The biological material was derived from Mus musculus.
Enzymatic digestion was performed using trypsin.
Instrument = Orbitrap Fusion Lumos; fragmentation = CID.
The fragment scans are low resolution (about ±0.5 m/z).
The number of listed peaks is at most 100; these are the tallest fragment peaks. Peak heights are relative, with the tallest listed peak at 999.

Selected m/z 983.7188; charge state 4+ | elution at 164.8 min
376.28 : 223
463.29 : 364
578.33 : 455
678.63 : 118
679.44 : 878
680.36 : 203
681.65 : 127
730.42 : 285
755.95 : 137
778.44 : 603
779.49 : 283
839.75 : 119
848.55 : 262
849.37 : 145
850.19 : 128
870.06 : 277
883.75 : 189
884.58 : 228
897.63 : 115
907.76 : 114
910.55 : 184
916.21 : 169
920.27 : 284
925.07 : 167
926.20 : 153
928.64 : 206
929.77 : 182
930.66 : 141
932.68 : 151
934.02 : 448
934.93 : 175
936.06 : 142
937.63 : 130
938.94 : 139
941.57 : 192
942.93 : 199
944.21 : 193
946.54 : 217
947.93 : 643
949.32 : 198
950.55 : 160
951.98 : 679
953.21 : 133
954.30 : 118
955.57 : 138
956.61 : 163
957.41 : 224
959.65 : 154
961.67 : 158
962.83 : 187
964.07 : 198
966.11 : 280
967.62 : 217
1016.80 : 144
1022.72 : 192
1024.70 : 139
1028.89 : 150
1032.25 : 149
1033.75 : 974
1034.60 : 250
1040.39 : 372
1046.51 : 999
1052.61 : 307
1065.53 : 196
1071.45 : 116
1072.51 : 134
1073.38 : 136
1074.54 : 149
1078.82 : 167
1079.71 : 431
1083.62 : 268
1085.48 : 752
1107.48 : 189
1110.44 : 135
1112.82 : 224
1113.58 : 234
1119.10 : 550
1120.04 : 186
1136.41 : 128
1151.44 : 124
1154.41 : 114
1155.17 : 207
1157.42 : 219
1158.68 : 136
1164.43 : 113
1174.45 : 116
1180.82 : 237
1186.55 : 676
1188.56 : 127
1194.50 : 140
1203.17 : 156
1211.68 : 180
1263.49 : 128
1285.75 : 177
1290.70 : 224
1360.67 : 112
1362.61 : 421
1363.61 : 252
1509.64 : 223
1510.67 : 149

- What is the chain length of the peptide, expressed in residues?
  A total of 34 residues.

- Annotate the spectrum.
  376.28 is y1, 463.29 is y2, 578.33 is y3, 679.44 is y4, 778.44 is y5, 950.55 is y7, 1065.53 is y8, 1194.50 is y9, 870.06 is y15(2+), 934.02 is y16(2+), 1083.62 is y19(2+), 1119.10 is y20(2+), 1285.75 is y23(2+), 730.42 is b5, 946.54 is b7, 1263.49 is b10, 1362.61 is b11, 1509.64 is b12, 1033.75 is b18(2+), 1211.68 is b21(2+), 1290.70 is b23(2+), 680.36 is y4 13C, 779.49 is y5 13C, 1363.61 is b11 13C

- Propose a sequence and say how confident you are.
  [TMT6plex]-LSQTASEDSDVFGEADAIQNNGTSAEDTAVTDSK[TMT6plex], probability 0.99

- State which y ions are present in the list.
  y1, y2, y3, y4, y5, y7, y8, y9, y15, y16, y19, y20 and y23.

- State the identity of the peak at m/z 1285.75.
  What appears at m/z 1285.75 is y23(2+), namely the last 23 residues (FGEADAIQNNGTSAEDTAVTDSK), charge 2+.

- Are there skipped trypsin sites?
  There are none.